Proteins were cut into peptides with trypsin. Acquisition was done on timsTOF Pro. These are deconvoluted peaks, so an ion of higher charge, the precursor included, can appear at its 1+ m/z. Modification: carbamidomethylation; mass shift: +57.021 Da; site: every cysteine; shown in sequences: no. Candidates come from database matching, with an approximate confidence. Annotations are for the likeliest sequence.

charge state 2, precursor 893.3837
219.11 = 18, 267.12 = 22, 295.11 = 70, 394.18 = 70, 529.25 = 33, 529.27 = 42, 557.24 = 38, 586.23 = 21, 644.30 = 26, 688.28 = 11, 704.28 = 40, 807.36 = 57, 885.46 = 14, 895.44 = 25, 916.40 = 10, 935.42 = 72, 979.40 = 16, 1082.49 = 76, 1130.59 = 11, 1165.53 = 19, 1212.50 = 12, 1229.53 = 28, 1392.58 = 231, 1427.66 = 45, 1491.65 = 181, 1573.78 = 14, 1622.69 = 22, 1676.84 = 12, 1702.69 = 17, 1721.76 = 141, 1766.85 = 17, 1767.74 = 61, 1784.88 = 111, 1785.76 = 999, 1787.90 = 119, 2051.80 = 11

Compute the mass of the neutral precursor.
1784.753 Da, i.e. (m/z − 1.00728) × 2.

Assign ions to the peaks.
a2 at 267.12, b2 at 295.11, b3 at 394.18, a4 at 529.25, y5 at 529.27, b4 at 557.24, int(YM(ox)FQ) at 586.23, y6 at 644.30, y11-17^2 at 688.28, b5 at 704.28, y7 at 807.36, y8 at 935.42, b7 at 979.40, y9 at 1082.49, y10-17 at 1212.50, y10 at 1229.53, y11 at 1392.58, y12-64 at 1427.66, y12 at 1491.65, y13 at 1622.69, precursor at 1785.76

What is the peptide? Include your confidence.
YMVYM(ox)FQYDSTHGK
Confidence in the match: 0.99

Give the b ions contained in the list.
b2, b3, b4, b5 and b7.